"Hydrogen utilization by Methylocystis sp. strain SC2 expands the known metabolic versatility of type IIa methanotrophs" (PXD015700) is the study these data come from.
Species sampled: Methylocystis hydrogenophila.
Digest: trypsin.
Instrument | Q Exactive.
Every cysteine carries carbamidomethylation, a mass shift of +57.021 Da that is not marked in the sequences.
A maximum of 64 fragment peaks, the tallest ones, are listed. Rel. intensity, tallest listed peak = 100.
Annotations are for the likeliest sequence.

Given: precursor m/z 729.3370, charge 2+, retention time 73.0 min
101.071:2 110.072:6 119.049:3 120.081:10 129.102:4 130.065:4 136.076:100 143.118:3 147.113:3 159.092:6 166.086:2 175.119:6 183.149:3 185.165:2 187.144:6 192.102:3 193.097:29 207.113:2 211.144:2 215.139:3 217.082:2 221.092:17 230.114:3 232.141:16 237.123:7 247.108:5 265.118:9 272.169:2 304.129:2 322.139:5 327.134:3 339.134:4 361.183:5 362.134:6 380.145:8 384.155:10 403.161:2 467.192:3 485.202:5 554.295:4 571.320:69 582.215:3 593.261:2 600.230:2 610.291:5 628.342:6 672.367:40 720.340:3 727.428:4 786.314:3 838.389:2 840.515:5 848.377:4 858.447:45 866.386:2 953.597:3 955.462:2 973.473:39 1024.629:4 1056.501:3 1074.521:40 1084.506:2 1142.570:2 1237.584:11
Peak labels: y1 at 175.119 | y2 at 232.141 | y3 at 361.183 | y5 at 571.320 | y6 at 672.367 | y7 at 858.447 | y8 at 973.473 | y9 at 1074.521 | y10 at 1237.584 | b2 at 221.092 | b3 at 384.155 | b4 at 485.202 | b5 at 600.230 | b6 at 786.314 | y5-NH3 at 554.295 | y8-H2O at 955.462 | y9-H2O at 1056.501 | y10-H2O++ at 610.291 | b4-H2O at 467.192 | b5-H2O at 582.215 | a2 at 193.097 | precursor-H2O++ at 720.340 | int. PL-CO at 183.149 | int. PL at 211.144 | int. TD at 217.082 | int. YT-CO at 237.123 | int. YT-H2O at 247.108 | int. YT at 265.118 | int. YY at 327.134 | int. YTD-H2O at 362.134 | int. YTD at 380.145 | int. TDW at 403.161 | imm(Y) at 136.076 | imm(W) at 159.092
Plausible peptides:
- GYYTDWTPLEGR (confidence 0.99)
Modified residues: none
Chemical formula: C67H92N16O21
Theoretical neutral mass: 1456.6623 Da
Precursor mass error: -2.0 ppm
Intensity explained: 83%
Bonds covered: 9 of 11
Measured neutral mass: 1456.659 Da
Order not shown by the fragments: G1-Y2, P8-L9